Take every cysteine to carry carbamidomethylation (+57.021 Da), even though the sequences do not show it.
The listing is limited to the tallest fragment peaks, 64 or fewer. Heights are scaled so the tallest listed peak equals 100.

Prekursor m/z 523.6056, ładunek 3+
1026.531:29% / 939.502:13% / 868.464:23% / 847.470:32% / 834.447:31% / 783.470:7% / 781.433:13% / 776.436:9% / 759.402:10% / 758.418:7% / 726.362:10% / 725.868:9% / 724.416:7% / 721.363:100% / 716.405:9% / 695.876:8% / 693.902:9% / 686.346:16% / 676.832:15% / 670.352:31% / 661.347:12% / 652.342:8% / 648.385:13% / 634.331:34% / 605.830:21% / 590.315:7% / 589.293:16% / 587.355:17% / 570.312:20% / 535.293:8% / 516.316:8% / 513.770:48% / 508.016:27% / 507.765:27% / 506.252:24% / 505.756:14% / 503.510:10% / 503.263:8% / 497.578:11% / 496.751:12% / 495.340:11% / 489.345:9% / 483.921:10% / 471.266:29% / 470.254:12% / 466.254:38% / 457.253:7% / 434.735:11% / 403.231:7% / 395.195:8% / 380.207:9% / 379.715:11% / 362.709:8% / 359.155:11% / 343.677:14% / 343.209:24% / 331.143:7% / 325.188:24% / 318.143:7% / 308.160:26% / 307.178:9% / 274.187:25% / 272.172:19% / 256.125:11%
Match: TQEAISASGHAIEVR
Probability correct: 0.99
Other contenders: n/a
Modified residues: none | Matched intensity: 30% | Cleavages seen: 12 of 14 | Source protein: Acetyl-CoA carboxylase, biotin carboxylase (accC, Q1DG58) | Protein positions: 326-340 | Species: Myxococcus xanthus | Observed mass: 1567.795 Da
Peak identities: 274.19 [y2], 403.23 [y3], 516.32 [y4], 587.36 [y5], 724.42 [y6], 362.71 [y6^2], 781.43 [y7], 868.46 [y8], 434.74 [y8^2], 939.50 [y9], 470.25 [y9^2], 1026.53 [y10], 513.77 [y10^2], 570.31 [y11^2], 605.83 [y12^2], 670.35 [y13^2], 359.16 [b3], 661.35 [y13-H2O^2], 725.87 [y14-NH3^2]

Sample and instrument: This one is from Myxococcus xanthus DK 1622. Experimental condition: strain: DK1622 background; material: cells. The protease here was trypsin. For these measurements the instrument was Orbitrap Exploris 480 and fragmentation was done by HCD.